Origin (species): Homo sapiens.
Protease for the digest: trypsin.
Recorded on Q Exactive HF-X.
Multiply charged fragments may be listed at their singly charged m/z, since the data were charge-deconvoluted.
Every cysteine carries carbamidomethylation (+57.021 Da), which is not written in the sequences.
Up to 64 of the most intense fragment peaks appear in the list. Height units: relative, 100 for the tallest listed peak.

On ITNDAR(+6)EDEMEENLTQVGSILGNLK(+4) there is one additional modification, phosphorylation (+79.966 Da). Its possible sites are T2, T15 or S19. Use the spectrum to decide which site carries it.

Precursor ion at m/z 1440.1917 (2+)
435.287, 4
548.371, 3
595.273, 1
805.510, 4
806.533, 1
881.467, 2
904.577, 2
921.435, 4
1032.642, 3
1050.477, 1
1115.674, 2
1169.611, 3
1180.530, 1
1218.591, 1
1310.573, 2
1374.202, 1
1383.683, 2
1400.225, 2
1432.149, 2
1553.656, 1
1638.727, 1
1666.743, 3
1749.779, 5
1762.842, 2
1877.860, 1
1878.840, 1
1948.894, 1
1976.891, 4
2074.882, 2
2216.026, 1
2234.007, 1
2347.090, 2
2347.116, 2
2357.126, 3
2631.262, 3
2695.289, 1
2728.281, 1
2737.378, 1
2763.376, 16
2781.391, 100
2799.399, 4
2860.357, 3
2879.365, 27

The modification sits at T15, so the peptide is ITNDAR(+6)EDEMEENLT(ph)QVGSILGNLK(+4). Judged by y8 at 805.510, y9 at 904.577 and y10 at 1032.642, the fit is to T15 and not to S19. When tested against b8 at 921.435, b11 at 1310.573 and b14 at 1666.743, the placement at T15 holds and the placement at T2 does not.

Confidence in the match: 0.99
Peak labels: y4 435.287 | y5 548.371 | y8 805.510 | y9 904.577 | y10 1032.642 | y21++ 1218.591 | b8 921.435 | b9 1050.477 | b11 1310.573 | b13 1553.656 | b14 1666.743 | b17 2074.882 | y11-H3PO4 1115.674 | y21-H3PO4++ 1169.611 | b15-H3PO4 1749.779 | b16-H3PO4 1877.860 | b17-H3PO4 1976.891 | b20-H3PO4 2234.007 | b21-H3PO4 2347.116 | b24-H3PO4 2631.262 | precursor 2879.365